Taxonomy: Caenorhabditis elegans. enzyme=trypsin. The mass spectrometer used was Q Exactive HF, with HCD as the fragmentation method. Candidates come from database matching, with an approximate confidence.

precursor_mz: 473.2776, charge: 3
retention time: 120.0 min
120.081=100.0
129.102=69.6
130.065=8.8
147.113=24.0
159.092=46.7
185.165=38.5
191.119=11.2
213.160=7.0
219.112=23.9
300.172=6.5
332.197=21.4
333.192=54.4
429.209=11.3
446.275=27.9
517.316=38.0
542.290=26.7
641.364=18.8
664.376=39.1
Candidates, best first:
1. VIKNEGIFALWK, high, 99%
Monoisotopic mass: 1416.8129 Da; Precursor mass error: -1.4 ppm; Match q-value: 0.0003; Source protein: Mitochondrial 2-oxoglutarate/malate carrier protein (misc-1, P90992); Protein positions: 255-266; Species: Caenorhabditis elegans; Measured neutral mass: 1416.811 Da; Order not fixed by the main ion series: V1-I2, K3-G6
What each peak is:
120.081: Imm-F
129.102: y1-H2O
147.113: y1
159.092: Imm-W
185.165: a2
191.119: int(FA-CO)
213.160: b2
219.112: int(FA)
300.172: int(LW)
332.197: int(IFA)
333.192: y2
429.209: int(KNEG)
446.275: y3
517.316: y4
641.364: b6
664.376: y5